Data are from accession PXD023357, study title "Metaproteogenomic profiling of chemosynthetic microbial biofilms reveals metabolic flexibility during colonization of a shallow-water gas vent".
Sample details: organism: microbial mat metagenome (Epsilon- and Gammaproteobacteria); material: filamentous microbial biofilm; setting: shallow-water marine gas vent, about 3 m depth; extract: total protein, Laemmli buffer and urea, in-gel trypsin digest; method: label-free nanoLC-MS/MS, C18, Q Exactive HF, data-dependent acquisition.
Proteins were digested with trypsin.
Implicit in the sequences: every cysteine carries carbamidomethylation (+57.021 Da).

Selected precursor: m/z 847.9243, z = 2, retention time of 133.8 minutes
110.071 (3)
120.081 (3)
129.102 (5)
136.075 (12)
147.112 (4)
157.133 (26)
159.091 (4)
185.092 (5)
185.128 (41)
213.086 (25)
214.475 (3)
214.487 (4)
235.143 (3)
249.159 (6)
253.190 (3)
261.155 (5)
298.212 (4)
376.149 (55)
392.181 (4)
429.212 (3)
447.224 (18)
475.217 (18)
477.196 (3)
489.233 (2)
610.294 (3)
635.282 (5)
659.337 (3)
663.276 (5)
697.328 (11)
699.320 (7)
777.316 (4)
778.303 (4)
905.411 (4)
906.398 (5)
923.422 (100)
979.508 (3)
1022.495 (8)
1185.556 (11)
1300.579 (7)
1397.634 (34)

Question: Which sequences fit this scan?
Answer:
1. AIIPDYVPESYWNK (near certain)

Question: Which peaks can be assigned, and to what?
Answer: y1 = 147.112; y2 = 261.155; y4 = 610.294; y5 = 697.328; y7 = 923.422; y8 = 1022.495; y9 = 1185.556; y10 = 1300.579; y11 = 1397.634; y11²⁺ = 699.320; b2 = 185.128; b3 = 298.212; y1-H2O = 129.102; y7-H2O = 905.411; y7-NH3 = 906.398; a2 = 157.133; internal PD-CO = 185.092; internal PD = 213.086; internal PDY = 376.149; internal PDYV = 475.217; internal PESY = 477.196; internal IPDY = 489.233; internal PESYW = 663.276; internal PESYWN = 777.316; imm Y = 136.075; imm W = 159.091

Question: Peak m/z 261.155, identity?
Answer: You are looking at y2 at m/z 261.155, which corresponds to the last 2 residues (NK), charge 1+.

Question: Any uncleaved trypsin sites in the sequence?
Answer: Zero.

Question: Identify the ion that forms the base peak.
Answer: The ion at m/z 923.422 is y7, corresponding to the last 7 residues (PESYWNK), charge 1+.

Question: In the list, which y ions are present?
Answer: y1, y2, y4, y5, y7, y8, y9, y10 and y11.